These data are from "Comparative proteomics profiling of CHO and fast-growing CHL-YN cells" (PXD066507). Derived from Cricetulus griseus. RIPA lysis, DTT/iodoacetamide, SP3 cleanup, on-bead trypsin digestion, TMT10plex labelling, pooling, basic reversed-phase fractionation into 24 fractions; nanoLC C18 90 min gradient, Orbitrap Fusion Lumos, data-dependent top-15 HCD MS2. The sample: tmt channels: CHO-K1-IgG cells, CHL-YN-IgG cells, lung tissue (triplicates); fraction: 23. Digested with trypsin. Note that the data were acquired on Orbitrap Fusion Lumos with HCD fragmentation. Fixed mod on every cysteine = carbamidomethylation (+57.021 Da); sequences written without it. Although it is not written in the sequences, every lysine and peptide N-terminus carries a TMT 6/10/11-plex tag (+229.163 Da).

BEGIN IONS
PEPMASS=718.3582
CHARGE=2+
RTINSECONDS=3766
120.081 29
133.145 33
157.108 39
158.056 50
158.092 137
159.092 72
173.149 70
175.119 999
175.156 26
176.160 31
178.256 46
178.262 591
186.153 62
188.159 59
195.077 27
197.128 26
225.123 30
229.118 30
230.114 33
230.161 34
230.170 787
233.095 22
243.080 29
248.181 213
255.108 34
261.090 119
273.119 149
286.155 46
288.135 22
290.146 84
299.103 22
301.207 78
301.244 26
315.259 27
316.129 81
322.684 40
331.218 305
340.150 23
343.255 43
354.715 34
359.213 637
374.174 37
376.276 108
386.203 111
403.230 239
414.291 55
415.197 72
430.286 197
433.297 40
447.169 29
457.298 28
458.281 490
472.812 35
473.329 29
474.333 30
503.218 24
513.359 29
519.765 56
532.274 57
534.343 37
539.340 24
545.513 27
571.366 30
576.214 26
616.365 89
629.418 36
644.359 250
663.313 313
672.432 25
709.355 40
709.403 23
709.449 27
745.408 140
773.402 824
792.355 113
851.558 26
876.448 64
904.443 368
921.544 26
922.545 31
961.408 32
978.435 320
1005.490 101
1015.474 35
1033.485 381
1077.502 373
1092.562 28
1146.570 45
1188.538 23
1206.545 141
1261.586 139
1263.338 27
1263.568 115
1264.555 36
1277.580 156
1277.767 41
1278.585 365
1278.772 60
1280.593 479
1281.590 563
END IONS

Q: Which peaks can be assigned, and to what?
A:
175.119 y1 +R
290.146 y2 +D
403.230 y3 +L
532.274 y4 +E
663.313 y5 +M
792.355 y6 +E
978.435 y7 +W
1077.502 y8 +V
359.213 b1 +E
458.281 b2 +V
644.359 b3 +W
773.402 b4 +E
904.443 b5 +M
1033.485 b6 +E
1146.570 b7 +L
1261.586 b8 +D
157.108 y1-H2O
158.092 y1-NH3
273.119 y2-NH3
386.203 y3-NH3
961.408 y7-NH3
1015.474 b6-H2O
331.218 a1
430.286 a2
616.365 a3
745.408 a4
876.448 a5
1005.490 a6
709.355 prec-H2O 2+
229.118 internal-LD
233.095 internal-EM-CO
243.080 internal-EM-H2O
261.090 internal-EM
286.155 internal-VW
288.135 internal-WE-CO
316.129 internal-WE
374.174 internal-MEL
415.197 internal-VWE
447.169 internal-WEM
503.218 internal-EMEL
576.214 internal-WEME
159.092 immonium W
230.170 tag ion

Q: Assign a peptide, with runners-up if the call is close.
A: EVWEMELDR (almost certain, 99%)

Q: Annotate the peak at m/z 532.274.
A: Identity of m/z 532.274: y4 - the last 4 residues (ELDR), charge 1+.